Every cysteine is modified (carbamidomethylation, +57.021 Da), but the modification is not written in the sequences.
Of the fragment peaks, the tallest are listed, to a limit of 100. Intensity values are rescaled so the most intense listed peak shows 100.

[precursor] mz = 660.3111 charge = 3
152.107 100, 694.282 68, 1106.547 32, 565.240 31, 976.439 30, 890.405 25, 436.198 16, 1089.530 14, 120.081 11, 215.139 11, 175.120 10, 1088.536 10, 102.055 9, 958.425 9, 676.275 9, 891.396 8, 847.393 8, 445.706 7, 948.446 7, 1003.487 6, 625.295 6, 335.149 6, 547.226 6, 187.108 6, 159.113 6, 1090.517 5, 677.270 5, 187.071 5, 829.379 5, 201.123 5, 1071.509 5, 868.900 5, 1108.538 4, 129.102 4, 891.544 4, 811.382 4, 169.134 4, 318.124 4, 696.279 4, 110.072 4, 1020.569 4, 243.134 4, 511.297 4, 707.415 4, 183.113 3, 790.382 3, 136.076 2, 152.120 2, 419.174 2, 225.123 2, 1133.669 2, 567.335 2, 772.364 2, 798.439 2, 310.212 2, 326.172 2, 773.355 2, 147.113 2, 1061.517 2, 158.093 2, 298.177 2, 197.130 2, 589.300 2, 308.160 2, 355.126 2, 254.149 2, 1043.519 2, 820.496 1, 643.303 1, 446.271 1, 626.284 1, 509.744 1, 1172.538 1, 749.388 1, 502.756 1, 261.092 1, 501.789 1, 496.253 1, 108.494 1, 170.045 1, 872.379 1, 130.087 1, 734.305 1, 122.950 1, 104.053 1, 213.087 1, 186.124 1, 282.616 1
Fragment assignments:
ion	m/z
y5	694.282
y4	565.240
b8	976.439
y6	890.405
y3	436.198
b9	1089.530
imm F	120.081
a2	215.139
y1	175.120
a1	102.055
b8-H2O	958.425
y5-H2O	676.275
b7	847.393
y6^2	445.706
a8	948.446
y7	1003.487
b5-H2O	625.295
y2	335.149
y4-H2O	547.226
int(GE)	187.071
b7-H2O	829.379
b9-H2O	1071.509
y13^2	868.900
y12^2	811.382
y2-NH3	318.124
b2	243.134
y3-NH3	419.174
b2-H2O	225.123
b12^2	772.364
int(LK(cr))	310.212
int(K(cr)E)	326.172
b6-NH3	773.355
y1-NH3	158.093
int(K(cr)E-CO)	298.177
int(K(cr)E-H2O)	308.160
b5	643.303
b5-NH3	626.284
b4-H2O	496.253
Best candidate: ELDREFGELK(cr)EETCR
Estimated confidence: 99%
Next best: -
Modifications: crotonylation on K10; Chemical formula: C83H131N23O31S; Theoretical neutral mass: 1977.9102 Da; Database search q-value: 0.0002; Stretches of unproven order: E1-L2, R4-E5, F6-G7

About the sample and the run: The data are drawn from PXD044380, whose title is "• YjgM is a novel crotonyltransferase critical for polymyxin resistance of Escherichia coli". Species: Escherichia coli. The digesting enzyme was trypsin. The mass spectrometer used was Q Exactive, with HCD as the fragmentation method.